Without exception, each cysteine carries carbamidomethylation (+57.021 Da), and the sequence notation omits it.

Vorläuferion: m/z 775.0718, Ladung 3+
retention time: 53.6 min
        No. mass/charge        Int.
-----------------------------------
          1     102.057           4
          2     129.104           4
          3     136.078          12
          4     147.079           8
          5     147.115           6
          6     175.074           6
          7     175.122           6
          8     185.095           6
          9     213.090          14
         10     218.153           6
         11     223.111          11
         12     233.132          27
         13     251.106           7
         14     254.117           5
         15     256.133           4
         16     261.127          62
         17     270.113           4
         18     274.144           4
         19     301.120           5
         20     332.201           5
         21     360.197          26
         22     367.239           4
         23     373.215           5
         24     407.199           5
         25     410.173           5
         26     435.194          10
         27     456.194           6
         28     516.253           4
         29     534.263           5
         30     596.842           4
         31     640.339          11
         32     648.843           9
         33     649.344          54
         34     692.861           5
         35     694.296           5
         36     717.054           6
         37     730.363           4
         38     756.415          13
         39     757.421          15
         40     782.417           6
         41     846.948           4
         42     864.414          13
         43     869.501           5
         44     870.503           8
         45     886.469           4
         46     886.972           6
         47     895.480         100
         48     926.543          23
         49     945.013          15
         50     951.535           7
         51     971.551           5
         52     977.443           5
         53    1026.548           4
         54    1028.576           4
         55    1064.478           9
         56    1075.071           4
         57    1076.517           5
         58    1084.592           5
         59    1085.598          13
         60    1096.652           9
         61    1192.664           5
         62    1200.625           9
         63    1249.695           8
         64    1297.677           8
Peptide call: SSPYVPGWDTHGLPIEQQLAK
Reliability: fairly high
Other possibilities: none found
Chemical formula: C106H159N27O32
Calculated monoisotopic mass: 2322.1644 Da
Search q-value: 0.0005
Protein match: Isoleucine--tRNA ligase (ileS, A0A1D2JR27)
Taxon: Brochothrix thermosphacta
Marked peaks: 147.115 is y1; 218.153 is y2; 926.543 is y8; 1096.652 is y10; 846.948 is y15^2; 895.480 is y16^2; 945.013 is y17^2; 1026.548 is y18^2; 1075.071 is y19^2; 717.054 is y19^3; 175.074 is b2; 435.194 is b4; 534.263 is b5; 129.104 is y1-18; 886.469 is y16-18^2; 886.972 is y16-17^2; 254.117 is b3-18; 516.253 is b5-18; 147.079 is a2; 407.199 is a4; 360.197 is int PYV; 456.194 is int PGWD; 102.057 is immonium E; 136.078 is immonium Y

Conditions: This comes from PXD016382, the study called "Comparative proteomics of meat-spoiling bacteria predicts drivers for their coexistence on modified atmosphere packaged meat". The sample: material: bacterial cells; medium: meat simulation medium; time: exponential growth phase. Cleavage enzyme: trypsin. Fragmentation by HCD; spectra measured on Q Exactive HF-X.